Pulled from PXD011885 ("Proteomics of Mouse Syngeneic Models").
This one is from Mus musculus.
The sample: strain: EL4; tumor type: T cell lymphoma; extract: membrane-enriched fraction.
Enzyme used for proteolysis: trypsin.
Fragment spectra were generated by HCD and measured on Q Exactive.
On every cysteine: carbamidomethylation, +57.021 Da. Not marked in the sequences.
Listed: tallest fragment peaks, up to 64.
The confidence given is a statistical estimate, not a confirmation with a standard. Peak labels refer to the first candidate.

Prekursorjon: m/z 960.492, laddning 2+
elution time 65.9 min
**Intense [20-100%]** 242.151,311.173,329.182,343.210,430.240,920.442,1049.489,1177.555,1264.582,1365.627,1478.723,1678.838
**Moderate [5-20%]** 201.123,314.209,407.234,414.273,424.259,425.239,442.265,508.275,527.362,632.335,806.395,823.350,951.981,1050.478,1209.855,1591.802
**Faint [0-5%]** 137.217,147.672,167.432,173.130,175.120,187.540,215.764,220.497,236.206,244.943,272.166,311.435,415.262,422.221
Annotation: 1365.627 y13, 1264.582 y12, 1478.723 y14, 1678.838 y16, 311.173 b3-18, 1049.489 y10, 1177.555 y11, 242.151 b2, 329.182 b3, 920.442 y9, 430.240 y4, 343.210 y3, 806.395 y8, 424.259 b4-18, 442.265 b4, 314.209 internal SLL, 632.335 y6, 1591.802 y15, 201.123 internal SL, 425.239 b4-17, 951.981 precursor-17(2+), 414.273 a4, 175.120 y1, 173.130 internal SL-28
Call: LQSLLTSQENSSTTSPAR [very strong, 99%]
Elemental formula: C78H134N24O32; Calculated mass: 1918.9596 Da; Matched intensity: 87%; Backbone bonds with an ion: 13 of 17; Protein match: Complement component receptor 1-like protein (Cr1l, Q64735); Protein positions: 458-475; Residues the ladder does not order: L1-Q2, P16-A17